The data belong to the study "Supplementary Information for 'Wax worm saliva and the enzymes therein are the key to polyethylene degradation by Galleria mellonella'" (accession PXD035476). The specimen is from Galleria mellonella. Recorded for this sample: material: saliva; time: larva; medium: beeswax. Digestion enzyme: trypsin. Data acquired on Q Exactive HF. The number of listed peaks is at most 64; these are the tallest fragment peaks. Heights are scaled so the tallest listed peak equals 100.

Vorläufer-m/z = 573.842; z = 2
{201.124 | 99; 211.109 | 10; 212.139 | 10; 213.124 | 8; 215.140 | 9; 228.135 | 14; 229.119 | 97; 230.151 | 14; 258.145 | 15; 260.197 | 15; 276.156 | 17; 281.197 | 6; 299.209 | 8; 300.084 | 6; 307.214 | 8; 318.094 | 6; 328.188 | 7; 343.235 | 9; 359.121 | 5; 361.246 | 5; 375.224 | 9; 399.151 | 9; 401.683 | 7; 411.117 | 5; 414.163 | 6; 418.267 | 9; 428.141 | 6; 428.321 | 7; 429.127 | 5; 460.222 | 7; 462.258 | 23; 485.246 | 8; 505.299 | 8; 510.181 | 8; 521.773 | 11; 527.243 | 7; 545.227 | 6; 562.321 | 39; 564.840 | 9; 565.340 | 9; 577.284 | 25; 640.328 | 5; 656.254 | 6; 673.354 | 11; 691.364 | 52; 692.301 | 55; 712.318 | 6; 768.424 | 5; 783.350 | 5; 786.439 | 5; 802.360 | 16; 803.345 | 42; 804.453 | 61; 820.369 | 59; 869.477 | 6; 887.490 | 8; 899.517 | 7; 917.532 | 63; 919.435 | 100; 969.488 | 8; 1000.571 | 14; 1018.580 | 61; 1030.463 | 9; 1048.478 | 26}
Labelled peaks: 917.532 y9+, 804.453 y8+, 1018.580 y10+, 691.364 y7+, 562.321 y6+, 260.197 y2+, 1000.571 b10+, 230.151 b2+, 673.354 y7-H2O+, 212.139 b2-H2O+, 565.340 precursor-H2O++ isotope, 343.235 b3+, 418.267 y4+, 564.840 precursor-H2O++, 213.124 b2-NH3+, 887.490 b9+, 505.299 y5+, 899.517 y9-H2O+, 869.477 b9-H2O+, 768.424 b8-H2O+, 786.439 b8+, 361.246 y3+
Potential peptides:
1) KTIIEGSGTLK	99%
PTMs: none | Monoisotopic mass: 1145.6656 Da | Backbone bonds with an ion: 10 of 10 | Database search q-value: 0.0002 | Order taken from the database: none
Probably mixed in: VEVQDDSVEK, charge 2, m/z 574.28; its peaks: 229.119 b2+, 276.156 y2+, 328.188 b3+, 375.224 y3+, 462.258 y4+, 577.284 y5+, 820.369 y7+, 919.435 y8+, 1048.478 y9+